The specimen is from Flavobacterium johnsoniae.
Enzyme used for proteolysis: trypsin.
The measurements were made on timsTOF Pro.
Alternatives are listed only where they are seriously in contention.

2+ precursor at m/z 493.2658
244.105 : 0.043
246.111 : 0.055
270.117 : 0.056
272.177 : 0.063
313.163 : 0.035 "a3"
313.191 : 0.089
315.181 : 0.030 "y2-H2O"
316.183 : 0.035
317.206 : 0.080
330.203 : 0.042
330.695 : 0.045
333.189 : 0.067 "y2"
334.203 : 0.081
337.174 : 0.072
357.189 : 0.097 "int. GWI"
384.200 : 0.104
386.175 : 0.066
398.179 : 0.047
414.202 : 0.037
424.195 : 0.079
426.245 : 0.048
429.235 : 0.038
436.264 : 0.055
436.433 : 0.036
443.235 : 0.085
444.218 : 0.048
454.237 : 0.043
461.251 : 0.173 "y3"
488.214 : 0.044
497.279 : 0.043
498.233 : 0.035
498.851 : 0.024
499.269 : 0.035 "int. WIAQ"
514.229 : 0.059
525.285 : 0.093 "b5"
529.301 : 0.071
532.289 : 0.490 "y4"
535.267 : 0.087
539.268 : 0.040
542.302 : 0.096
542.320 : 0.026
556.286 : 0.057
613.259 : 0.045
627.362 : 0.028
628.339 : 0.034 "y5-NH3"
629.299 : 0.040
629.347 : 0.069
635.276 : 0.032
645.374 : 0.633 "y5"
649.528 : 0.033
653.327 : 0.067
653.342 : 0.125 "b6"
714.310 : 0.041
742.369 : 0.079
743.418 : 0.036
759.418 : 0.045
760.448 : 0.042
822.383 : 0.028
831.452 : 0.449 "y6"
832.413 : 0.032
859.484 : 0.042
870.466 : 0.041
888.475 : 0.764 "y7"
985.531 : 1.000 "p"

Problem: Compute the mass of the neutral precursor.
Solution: Subtract 1.00728 from the m/z and multiply the result by 2: 984.517 Da.

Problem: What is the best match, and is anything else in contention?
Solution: PGWIAQWK
Estimated probability: 0.99